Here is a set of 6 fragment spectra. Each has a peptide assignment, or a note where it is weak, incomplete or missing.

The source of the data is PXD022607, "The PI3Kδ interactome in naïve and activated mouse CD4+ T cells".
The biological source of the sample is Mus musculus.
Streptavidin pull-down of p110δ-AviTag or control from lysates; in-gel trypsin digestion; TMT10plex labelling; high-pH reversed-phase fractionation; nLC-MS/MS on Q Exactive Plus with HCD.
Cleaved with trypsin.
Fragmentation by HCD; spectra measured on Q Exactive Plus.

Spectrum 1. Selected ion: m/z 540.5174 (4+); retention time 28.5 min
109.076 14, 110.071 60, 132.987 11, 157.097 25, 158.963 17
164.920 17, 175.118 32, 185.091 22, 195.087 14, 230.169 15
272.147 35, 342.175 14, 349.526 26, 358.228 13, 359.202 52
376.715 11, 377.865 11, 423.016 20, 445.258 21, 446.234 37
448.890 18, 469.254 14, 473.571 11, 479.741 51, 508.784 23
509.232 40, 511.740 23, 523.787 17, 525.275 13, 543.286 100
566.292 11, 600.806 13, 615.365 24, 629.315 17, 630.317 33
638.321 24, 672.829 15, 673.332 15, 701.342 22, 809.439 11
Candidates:
#1 (tmt)-QSLGHGQHGS(-h2o)GSGQSPSPSR | fair, 70%
#2 (tmt)-QSLGHGQHGSGS(-h2o)GQSPSPSR | speculative, 15%
The doubt is over which residue is modified.
Annotation under the best match: y1 175.118, y3 359.202, y4 446.234, y5 543.286, y5++ 272.147, y6 630.317, b1 358.228, b2 445.258, b4 615.365, b5++ 376.715, b6 809.439, b7++ 469.254, b9++ 566.292, b9+++ 377.865, b10++ 600.806, b11++ 629.315, b12++ 672.829, b12+++ 448.890, b13++ 701.342, y3-NH3 342.175, y5-H2O 525.275, internal-SP-CO 157.097, internal-SP 185.091, internal-GH 195.087, immonium H 110.071, intact tag 230.169, b12++ 13C 673.332

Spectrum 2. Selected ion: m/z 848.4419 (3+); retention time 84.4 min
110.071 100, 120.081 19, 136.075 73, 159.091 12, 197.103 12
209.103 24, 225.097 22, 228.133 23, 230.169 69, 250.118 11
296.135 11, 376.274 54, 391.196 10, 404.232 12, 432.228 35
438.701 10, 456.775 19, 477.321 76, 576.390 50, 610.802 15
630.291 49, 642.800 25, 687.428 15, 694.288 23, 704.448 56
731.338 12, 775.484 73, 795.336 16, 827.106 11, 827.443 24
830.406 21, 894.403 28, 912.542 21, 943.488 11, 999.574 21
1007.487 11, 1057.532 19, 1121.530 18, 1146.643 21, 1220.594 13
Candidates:
#1 (tmt)-SDM(ox)N(deam)TVLNYIFSHAQVTK(tmt) | firm, 99%
Annotation: y1 376.274, y2 477.321, y3 576.390, y4 704.448, y5 775.484, y6 912.542, y6++ 456.775, y7 999.574, y8 1146.643, b2 432.228, b4 694.288, b5 795.336, b6 894.403, b7 1007.487, b8 1121.530, y4-NH3 687.428, b4-CH4SO 630.291, b5-CH4SO 731.338, b6-CH4SO 830.406, b7-CH4SO 943.488, b8-CH4SO 1057.532, b9-CH4SO 1220.594, a2 404.232, precursor-CH4SO+++ 827.106, internal-SH-CO 197.103, internal-HA 209.103, internal-SH 225.097, internal-LN 228.133, internal-SHA 296.135, internal-LNY 391.196, immonium H 110.071, immonium F 120.081, immonium Y 136.075, intact tag 230.169, precursor-CH4SO+++ 13C 827.443

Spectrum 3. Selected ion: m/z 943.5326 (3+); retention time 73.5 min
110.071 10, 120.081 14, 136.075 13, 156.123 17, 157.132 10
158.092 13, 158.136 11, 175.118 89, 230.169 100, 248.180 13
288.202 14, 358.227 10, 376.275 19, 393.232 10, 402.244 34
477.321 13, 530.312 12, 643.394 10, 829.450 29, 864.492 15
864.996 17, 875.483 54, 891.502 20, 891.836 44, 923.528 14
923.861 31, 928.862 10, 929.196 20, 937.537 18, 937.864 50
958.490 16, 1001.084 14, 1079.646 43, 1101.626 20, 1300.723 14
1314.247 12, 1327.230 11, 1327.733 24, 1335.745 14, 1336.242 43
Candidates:
#1 (tmt)-YK(tmt)ITDIIGK(tmt)EEGLGAENLR, carrying a sodium ion in place of a proton (+21.982 Da) at an undetermined site | tentative, 40%
#2 other | tentative, 60%
Annotation: y1 175.118, y2 288.202, y3 402.244, y8 829.450, y9 958.490, y14++ 864.492, b1 393.232, b5 1101.626, y1-NH3 158.092, precursor-H2O+++ 937.537, precursor-NH3+++ 937.864, immonium Y 136.075, intact tag 230.169, y14++ 13C 864.996

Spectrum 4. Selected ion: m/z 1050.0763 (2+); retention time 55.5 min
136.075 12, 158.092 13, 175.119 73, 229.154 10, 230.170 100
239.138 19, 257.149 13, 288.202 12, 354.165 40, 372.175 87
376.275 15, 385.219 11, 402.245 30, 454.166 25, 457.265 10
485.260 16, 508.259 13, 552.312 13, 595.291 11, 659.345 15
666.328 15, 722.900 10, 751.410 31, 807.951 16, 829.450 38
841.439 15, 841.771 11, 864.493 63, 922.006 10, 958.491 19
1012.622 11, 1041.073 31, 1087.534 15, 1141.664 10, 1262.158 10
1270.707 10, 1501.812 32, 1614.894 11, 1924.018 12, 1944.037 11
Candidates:
#1 (tmt)-ITDIIGK(ac)EEGLGAENLR | tentative, 40%
#2 other | tentative, 60%
Annotation: y1 175.119, y2 288.202, y3 402.245, y6 659.345, y8 829.450, y9 958.491, y10 1087.534, b7 1012.622, b8 1141.664, b9 1270.707, y1-NH3 158.092, y3-NH3 385.219, precursor-H2O++ 1041.073, intact tag 230.170

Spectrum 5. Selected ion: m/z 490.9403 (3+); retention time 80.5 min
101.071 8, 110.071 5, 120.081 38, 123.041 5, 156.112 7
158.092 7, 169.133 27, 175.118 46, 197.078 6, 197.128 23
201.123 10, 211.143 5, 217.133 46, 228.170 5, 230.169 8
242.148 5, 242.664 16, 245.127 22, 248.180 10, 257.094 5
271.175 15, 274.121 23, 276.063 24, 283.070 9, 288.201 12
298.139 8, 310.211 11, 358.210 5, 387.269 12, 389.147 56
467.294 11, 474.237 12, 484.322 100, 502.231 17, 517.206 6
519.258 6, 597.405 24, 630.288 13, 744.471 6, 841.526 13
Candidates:
#1 LC(cam)DIQPFLPVLR | firm, 99%
Annotation: y1 175.118, y2 288.201, y3 387.269, y4 484.322, y4++ 242.664, y5 597.405, y6 744.471, y7 841.526, b2 274.121, b3 389.147, b4 502.231, b5 630.288, y1-NH3 158.092, y2-NH3 271.175, y4-NH3 467.294, a4 474.237, internal-PV-CO 169.133, internal-PV 197.128, internal-LP 211.143, internal-PF-CO 217.133, internal-IQ 242.148, internal-PF 245.127, internal-C(cam)D 276.063, internal-LPV 310.211, internal-PFL 358.210, internal-C(cam)DIQ 517.206, immonium Q 101.071, immonium F 120.081

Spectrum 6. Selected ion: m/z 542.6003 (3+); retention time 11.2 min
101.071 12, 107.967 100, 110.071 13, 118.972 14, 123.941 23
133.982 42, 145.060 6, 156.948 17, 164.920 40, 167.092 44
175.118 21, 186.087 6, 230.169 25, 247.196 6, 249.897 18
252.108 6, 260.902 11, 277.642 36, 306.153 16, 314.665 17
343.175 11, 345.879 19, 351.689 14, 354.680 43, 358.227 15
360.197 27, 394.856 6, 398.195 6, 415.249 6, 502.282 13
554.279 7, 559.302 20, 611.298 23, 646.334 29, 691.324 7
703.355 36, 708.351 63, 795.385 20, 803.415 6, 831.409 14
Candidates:
#1 (tmt)-QGSGSGQSPGH(cam)GQR | fair, 75%
#2 other | speculative, 25%
Annotation: y1 175.118, y3 360.197, y4 554.279, y4++ 277.642, y5 611.298, y5++ 306.153, y6 708.351, y6++ 354.680, y7 795.385, y7++ 398.195, b1 358.227, b2 415.249, b3 502.282, b4 559.302, b5 646.334, b6 703.355, b7 831.409, y3-NH3 343.175, y6-NH3 691.324, a7 803.415, internal-GS 145.060, internal-GQ 186.087, internal-GH(cam) 252.108, immonium Q 101.071, immonium H 110.071, intact tag 230.169